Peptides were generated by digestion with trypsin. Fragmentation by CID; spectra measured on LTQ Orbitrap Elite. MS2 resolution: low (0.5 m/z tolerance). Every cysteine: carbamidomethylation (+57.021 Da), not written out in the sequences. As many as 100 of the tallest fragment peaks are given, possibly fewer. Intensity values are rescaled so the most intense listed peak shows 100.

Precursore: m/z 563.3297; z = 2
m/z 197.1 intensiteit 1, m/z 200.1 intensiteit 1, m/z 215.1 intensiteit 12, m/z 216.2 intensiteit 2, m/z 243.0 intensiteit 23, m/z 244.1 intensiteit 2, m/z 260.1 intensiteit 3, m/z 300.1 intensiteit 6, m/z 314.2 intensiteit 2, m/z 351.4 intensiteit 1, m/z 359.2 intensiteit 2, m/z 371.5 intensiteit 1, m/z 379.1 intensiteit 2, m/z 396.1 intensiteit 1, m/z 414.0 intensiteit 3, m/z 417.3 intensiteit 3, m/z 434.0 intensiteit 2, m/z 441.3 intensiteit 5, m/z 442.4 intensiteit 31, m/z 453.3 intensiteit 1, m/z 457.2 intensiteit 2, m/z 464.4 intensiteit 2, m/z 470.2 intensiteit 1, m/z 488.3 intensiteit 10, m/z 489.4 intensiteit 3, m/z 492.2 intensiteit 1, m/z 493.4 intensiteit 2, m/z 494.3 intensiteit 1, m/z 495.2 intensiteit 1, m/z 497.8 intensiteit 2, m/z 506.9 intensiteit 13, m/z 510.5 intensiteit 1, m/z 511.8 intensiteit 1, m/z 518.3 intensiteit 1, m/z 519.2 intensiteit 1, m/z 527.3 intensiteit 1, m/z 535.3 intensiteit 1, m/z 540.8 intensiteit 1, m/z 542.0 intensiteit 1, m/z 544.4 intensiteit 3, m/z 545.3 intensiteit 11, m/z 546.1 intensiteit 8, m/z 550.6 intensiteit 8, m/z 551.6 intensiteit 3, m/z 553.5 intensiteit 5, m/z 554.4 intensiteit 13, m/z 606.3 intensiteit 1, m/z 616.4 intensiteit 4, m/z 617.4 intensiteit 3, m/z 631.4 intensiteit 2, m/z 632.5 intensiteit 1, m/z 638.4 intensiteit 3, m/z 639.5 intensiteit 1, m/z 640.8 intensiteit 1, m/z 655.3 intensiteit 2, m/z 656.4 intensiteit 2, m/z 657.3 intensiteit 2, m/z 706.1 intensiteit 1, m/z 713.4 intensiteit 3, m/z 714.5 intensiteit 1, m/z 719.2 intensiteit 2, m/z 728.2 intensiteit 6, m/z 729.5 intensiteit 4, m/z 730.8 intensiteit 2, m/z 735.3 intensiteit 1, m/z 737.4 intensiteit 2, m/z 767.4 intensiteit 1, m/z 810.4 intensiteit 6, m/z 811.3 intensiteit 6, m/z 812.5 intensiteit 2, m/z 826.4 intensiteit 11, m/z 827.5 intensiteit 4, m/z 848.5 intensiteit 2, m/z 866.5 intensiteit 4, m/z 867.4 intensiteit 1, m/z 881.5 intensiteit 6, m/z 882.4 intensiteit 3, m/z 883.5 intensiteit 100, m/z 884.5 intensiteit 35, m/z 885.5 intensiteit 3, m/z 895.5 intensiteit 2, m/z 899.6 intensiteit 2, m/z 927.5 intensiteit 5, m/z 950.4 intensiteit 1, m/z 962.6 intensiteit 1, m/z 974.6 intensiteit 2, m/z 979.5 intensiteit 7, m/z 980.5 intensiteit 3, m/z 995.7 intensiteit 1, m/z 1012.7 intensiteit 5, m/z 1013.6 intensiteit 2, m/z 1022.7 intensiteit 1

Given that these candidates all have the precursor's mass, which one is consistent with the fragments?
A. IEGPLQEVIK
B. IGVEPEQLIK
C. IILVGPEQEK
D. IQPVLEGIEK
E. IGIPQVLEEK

Answer: A
Matching b and y ions: 18 for A, 5 for B, 4 for C, 7 for D and 5 for E.

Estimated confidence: 0.99
Assigned peaks: 260.1 (y2 +IK) | 488.3 (y4 +EV) | 616.4 (y5 +Q) | 729.5 (y6 +L) | 826.4 (y7 +P) | 883.5 (y8 +G) | 442.4 (y8^2) | 1012.7 (y9 +E) | 506.9 (y9^2) | 243.0 (b2 +IE) | 300.1 (b3 +G) | 638.4 (b6 +PLQ) | 979.5 (b9 +EVI) | 215.1 (a2) | 554.4 (prec-H2O^2) | 489.4 (y4 13C) | 639.5 (b6 13C) | 827.5 (y7 13C) | 884.5 (y8 13C) | 980.5 (b9 13C) | 1013.6 (y9 13C)